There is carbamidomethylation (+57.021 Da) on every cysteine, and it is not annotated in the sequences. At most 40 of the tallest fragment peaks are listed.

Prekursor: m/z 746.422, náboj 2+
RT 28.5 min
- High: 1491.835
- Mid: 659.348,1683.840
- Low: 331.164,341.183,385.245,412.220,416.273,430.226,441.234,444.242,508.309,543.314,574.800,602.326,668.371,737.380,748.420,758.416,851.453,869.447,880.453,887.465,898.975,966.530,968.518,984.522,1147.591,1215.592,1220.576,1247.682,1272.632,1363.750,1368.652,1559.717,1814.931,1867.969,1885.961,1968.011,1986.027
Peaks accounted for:
- 508.309: y4
- 668.371: y12++
- 984.522: b9
- 1147.591: b10
- 1247.682: y11-NH3
- 341.183: b6-H2O++
- 966.530: b9-H2O
- 1491.835: precursor
Candidate sequences: {"RAPSTWLTAYVVK": "90%"}
Theoretical neutral mass: 1490.8245 Da
Backbone bonds with an ion: 3 of 12
Protein match: Complement C3 (C3, P01024)
Position in protein: 1072-1084
Neutral mass: 1490.829 Da
Order not fixed by the main ion series: A2-A9, V11-K13

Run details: Species: Homo sapiens. Digested with trypsin. Instrument = maXis.